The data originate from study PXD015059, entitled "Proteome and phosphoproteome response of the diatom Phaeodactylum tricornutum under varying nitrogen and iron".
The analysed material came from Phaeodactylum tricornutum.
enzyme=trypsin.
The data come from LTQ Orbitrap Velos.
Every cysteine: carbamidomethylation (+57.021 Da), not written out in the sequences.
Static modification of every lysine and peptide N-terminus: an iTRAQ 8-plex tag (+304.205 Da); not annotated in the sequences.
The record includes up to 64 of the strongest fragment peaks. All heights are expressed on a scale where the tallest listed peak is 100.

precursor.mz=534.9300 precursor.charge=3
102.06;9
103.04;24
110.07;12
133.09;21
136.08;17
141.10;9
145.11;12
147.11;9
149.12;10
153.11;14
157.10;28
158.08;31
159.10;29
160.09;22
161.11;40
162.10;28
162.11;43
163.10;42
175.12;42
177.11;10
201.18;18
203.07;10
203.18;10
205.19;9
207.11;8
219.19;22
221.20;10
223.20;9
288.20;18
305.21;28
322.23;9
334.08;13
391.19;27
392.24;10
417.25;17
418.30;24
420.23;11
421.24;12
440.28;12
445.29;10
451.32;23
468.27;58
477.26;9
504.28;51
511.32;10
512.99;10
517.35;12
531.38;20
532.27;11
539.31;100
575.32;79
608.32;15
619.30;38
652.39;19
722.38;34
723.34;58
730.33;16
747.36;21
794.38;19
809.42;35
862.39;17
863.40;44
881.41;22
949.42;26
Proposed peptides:
1. STDDASFALSQ(deam)R: 0.98
Modified residues: deamidation on Q11; Elemental formula: C60[13C]7H107N18[15N]O26; Calculated mass: 1601.7840 Da; Share of listed intensity explained: 31%; Source protein: oligopeptidase A (PTTT1_LOCUS2344, A0A8J9RZ95); Residues: 130-141; Observed mass: 1601.768 Da
Annotated peaks: 575.32 -> y5, 723.34 -> b4, 504.28 -> y4, 863.40 -> b6-18, 175.12 -> y1, 809.42 -> y7, 722.38 -> y6, 305.21 -> whole tag, 391.19 -> y3, 881.41 -> b6, 794.38 -> b5, 608.32 -> b3, 392.24 -> b1